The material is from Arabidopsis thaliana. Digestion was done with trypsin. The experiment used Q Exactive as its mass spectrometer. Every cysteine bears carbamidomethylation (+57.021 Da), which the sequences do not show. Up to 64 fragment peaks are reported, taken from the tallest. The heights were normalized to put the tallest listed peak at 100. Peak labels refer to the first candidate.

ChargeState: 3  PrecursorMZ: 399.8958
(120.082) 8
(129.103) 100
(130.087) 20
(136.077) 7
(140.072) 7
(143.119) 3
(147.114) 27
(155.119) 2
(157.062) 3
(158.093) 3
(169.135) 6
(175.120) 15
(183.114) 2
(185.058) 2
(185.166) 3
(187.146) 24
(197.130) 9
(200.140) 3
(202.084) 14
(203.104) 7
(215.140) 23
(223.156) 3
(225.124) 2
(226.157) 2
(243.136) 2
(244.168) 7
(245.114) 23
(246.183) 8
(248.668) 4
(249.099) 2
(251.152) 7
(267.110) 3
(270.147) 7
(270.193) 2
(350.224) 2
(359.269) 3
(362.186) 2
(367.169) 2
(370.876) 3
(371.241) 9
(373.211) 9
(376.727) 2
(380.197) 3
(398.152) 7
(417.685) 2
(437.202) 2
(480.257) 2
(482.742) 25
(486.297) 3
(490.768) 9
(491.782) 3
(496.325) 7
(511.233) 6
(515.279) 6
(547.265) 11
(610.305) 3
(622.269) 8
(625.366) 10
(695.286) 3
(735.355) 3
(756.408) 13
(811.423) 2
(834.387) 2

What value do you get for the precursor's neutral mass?
By the relation M = (m/z − 1.00728) × 3, M is 1196.666 Da.

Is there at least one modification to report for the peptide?
None.

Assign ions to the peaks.
y1-H2O 129.103, y1-NH3 130.087, y1 147.114, b2-NH3 183.114, b2 200.140, y2 246.183, y4²⁺ 248.668, y3 359.269, internal EHL-H2O 362.186, internal EHL 380.197, internal MEH 398.152, y8-H2O²⁺ 490.768, y4 496.325, internal LMEH 511.233, y5 625.366, y6 756.408

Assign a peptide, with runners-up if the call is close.
AKELMEHLVK
How sure: confident

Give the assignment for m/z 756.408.
The ion y6 gives the peak at m/z 756.408; it corresponds to the last 6 residues (MEHLVK), charge 1+.

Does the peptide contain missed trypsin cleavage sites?
1, after K2.

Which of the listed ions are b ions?
b2.